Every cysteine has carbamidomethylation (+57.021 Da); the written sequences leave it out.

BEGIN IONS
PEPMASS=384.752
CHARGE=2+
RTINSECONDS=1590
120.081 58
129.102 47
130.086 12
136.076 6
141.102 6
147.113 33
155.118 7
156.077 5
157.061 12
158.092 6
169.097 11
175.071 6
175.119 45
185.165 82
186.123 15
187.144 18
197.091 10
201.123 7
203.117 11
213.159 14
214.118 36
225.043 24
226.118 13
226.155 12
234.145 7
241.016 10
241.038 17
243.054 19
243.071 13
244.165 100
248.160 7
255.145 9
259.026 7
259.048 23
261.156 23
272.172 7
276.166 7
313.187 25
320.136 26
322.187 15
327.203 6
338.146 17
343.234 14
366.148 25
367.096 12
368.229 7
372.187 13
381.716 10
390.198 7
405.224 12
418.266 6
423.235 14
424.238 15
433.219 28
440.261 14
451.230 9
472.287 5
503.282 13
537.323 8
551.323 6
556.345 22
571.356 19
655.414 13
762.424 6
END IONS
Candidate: LVNVVPK
How sure: secure, 99%
Elemental formula: C36H65N9O9; Explained intensity: 34%; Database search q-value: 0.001; Protein match: Cyclin-dependent kinase 5 (CDK5, Q00535); Residues: 248-254; Taxon: Homo sapiens
Marked peaks:
y2	244.165
a2	185.165
y1-H2O	129.102
y1	147.113
int(VNV)	313.187
y5	556.345
b2	213.159
y3	343.234
y6	655.414
y2-H2O	226.155
y1-NH3	130.086
b3	327.203

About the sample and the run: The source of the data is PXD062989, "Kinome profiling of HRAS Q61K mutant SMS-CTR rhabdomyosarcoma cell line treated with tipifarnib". Source species: Homo sapiens. Proteolysis was carried out with trypsin. Spectra from Q Exactive HF, fragmentation method HCD.